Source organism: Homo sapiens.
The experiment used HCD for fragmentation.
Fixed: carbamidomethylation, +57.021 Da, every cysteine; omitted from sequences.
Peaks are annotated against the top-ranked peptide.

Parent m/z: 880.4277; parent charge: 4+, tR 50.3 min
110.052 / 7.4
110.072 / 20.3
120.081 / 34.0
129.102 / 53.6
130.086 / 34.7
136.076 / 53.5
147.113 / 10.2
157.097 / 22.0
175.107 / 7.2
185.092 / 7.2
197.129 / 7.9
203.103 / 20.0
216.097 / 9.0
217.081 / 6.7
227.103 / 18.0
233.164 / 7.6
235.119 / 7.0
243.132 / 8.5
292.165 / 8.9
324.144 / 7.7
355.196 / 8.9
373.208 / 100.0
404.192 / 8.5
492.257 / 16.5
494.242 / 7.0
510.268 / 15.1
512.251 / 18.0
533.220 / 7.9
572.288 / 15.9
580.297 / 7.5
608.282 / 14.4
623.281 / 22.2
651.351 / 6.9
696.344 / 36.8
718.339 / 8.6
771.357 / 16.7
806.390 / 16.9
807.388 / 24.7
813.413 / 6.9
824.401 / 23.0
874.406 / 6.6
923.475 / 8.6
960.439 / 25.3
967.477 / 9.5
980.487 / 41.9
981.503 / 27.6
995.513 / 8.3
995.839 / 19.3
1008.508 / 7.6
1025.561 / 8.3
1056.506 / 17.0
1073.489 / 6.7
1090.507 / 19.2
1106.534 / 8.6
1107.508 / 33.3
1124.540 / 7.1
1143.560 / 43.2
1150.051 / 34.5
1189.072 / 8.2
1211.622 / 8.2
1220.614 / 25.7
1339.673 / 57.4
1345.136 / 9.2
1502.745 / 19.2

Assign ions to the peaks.
147.113,y1 +K
373.208,y3 +PE
510.268,y4 +H
696.344,y5 +W
824.401,y6 +Q
923.475,y7 +V
980.487,y8 +G
1143.560,y9 +Y
572.288,y9++
1339.673,y11 +PV
1502.745,y12 +Y
1106.534,y18++
1150.051,y19++ +S
203.103,b2 +TT
533.220,b5 +NTD
718.339,b7 +GK
1220.614,b11
1090.507,b19++
129.102,y1-H2O
130.086,y1-NH3
355.196,y3-H2O
492.257,y4-H2O
806.390,y6-H2O
807.388,y6-NH3
404.192,y6-NH3++
185.092,b2-H2O
813.413,b8-H2O
175.107,a2
157.097,GV internal
197.129,PV internal
216.097,TN internal
217.081,TD internal
227.103,PE internal
235.119,HP internal
243.132,IE internal
292.165,YK internal
324.144,WH internal
512.251,GYKY internal
110.072,imm. H
120.081,imm. F
136.076,imm. Y

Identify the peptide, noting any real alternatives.
TTNTDGKIEFISTMEGYKYPVYGVQWHPEK
Estimated probability: 0.99

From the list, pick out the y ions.
y1, y3, y4, y5, y6, y7, y8, y9, y11, y12, y18 and y19.

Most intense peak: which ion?
The ion at m/z 373.208 is y3, corresponding to the last 3 residues (PEK), charge 1+.

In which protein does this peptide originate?
Gamma-glutamyl hydrolase (GGH, Q92820), residues 218 to 247.

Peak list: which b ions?
b2, b5, b7, b11 and b19.